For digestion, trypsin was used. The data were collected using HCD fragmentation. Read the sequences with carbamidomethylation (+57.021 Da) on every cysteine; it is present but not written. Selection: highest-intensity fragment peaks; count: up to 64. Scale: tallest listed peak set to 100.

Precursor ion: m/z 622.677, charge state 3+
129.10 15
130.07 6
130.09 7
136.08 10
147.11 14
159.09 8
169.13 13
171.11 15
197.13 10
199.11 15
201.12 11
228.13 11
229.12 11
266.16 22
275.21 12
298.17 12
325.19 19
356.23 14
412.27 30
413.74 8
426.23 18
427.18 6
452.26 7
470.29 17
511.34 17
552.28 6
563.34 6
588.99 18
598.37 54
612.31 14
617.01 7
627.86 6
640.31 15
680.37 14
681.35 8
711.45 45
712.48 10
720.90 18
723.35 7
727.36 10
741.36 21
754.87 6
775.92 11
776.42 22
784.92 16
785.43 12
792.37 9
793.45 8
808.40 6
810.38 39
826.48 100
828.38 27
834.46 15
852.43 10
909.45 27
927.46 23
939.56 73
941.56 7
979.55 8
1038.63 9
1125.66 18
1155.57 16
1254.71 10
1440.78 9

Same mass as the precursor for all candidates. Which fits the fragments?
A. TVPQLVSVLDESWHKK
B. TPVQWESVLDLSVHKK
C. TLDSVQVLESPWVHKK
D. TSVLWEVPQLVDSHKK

TPVQWESVLDLSVHKK, candidate B. Matched b and y ions: 9 for A, 28 for B, 4 for C and 5 for D.

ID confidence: 0.99
Ion assignments: 129.10 (y1-H2O), 130.09 (y1-NH3), 147.11 (y1), 159.09 (imm(W)), 169.13 (int PV-CO), 171.11 (a2), 197.13 (int PV), 199.11 (b2), 201.12 (int LS), 228.13 (int VQ), 229.12 (int LD), 266.16 (int HK), 275.21 (y2), 298.17 (b3), 325.19 (int PVQ), 356.23 (y6++), 412.27 (y3), 413.74 (y7++), 426.23 (b4), 452.26 (int SVHK), 470.29 (y8++), 511.34 (y4), 563.34 (y10++), 588.99 (y15+++), 598.37 (y5), 612.31 (b5), 617.01 (parent-NH3+++), 627.86 (y11++), 640.31 (int PVQWE), 711.45 (y6), 720.90 (y12++), 723.35 (b6-H2O), 741.36 (b6), 775.92 (y13-H2O++), 776.42 (y13-NH3++), 784.92 (y13++), 810.38 (b7-H2O), 826.48 (y7), 828.38 (b7), 834.46 (y14++), 909.45 (b8-H2O), 927.46 (b8), 939.56 (y8), 1038.63 (y9), 1125.66 (y10), 1155.57 (b10), 1254.71 (y11), 1440.78 (y12)